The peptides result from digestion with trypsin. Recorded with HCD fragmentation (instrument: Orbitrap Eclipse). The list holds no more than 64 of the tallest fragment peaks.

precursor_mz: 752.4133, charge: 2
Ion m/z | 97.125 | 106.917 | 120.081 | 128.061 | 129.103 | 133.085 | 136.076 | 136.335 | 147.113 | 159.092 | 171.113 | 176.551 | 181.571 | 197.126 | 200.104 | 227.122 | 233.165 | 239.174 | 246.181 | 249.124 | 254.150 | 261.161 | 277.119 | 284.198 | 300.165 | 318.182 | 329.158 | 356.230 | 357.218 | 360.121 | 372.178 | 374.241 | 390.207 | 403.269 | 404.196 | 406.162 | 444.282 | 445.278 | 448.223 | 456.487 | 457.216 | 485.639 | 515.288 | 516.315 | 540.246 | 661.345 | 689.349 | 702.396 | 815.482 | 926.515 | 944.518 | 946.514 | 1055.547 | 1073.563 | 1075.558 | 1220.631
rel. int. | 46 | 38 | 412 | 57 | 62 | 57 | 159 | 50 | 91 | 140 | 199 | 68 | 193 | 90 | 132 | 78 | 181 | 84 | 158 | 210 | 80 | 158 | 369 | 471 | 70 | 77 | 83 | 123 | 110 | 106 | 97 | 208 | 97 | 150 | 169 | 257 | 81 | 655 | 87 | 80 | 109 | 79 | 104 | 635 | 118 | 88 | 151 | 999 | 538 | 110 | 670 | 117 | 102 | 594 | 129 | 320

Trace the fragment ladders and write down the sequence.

Precursor at m/z 752.4133 and 2+, hence neutral mass 1502.812 Da.

From the C-terminus, the y series, with water plus one proton (19.018) as its origin:
y1 147.113: +128.095 = K
y2 246.181: +99.068 = V
y3 374.241: +128.060 = Q
y4 445.278: +71.037 = A
y5 516.315: +71.037 = A
y6 702.396: +186.081 = W
y7 815.482: +113.086 = L/I
y8 944.518: +129.036 = E
y9 1073.563: +129.045 = E
y10 1220.631: +147.068 = F
From the end of the y ladder to the whole peptide (MH+): 283.19 = an unread stretch

From a start of one proton (1.007), the b ions read from the N-terminal end:
b2 171.113: +170.106 = a gap that could be A + V, or G + L/I
b3 284.198: +113.085 = L/I
b ion 689.349: +405.151 = an unread stretch

Reading, N- to C-terminus: {170.106}LFEELWAAQVK (unresolved stretches are given as masses). Any L could be I.

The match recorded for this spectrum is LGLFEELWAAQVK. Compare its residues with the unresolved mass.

Gap 170.106 -> LG (170.106)
Whole peptide: calculated 1502.813 Da, measured 1502.812.

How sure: 99%
Interpreted peaks: imm. F at 120.08; y1-H2O at 129.10; y1 at 147.11; imm. W at 159.09; b2 at 171.11; AQ internal at 200.10; LF-CO internal at 233.17; y2 at 246.18; FE-CO internal at 249.12; LF internal at 261.16; FE internal at 277.12; b3 at 284.20; GLF internal at 318.18; y3-H2O at 356.23; y3-NH3 at 357.22; EEL internal at 372.18; y3 at 374.24; FEE internal at 406.16; y4 at 445.28; y5 at 516.32; b6 at 689.35; y6 at 702.40; y7 at 815.48; y8-H2O at 926.52; y8 at 944.52; y9-H2O at 1055.55; y9 at 1073.56; y10 at 1220.63